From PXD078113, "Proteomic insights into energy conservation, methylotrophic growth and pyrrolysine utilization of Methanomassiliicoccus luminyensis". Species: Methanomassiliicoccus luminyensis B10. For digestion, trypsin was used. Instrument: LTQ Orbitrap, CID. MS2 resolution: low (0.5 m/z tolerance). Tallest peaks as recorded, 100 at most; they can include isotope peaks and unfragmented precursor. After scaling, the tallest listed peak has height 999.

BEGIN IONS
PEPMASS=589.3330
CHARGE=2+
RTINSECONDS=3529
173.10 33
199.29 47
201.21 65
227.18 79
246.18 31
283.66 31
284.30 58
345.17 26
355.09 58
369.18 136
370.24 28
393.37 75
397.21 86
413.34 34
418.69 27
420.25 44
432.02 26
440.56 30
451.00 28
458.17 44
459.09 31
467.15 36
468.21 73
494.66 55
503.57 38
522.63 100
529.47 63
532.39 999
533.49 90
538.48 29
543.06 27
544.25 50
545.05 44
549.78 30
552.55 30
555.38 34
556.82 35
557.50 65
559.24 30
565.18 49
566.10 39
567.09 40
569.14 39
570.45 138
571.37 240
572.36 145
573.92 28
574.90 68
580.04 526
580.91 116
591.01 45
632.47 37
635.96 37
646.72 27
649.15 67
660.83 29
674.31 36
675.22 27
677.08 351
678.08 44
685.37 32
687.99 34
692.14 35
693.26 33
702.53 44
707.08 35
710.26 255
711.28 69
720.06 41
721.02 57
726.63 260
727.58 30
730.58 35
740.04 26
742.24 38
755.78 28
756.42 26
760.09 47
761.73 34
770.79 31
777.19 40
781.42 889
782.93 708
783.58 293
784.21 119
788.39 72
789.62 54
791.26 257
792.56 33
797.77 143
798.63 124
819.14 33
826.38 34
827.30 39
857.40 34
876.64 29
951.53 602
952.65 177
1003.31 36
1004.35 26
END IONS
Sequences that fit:
- IIGIADTTFAR - 0.99
Theoretical neutral mass: 1176.6503 Da
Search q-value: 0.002
Protein: Riboflavin synthase (MMINT_07920, R9T956)
Position in protein: 3-13
Residues whose order the peaks leave open: D6-T8, A10-R11
Fragment matches: y_7 at 781.42 | y_9 at 951.53 | prec-H2O++ at 580.04 | y_6 at 710.26 | y_9 isotope at 952.65 | a_4 at 369.18 | b_4 at 397.21 | b_2 at 227.18 | y_3 at 393.37 | y_6 isotope at 711.28 | b_3 at 284.30 | y_2 at 246.18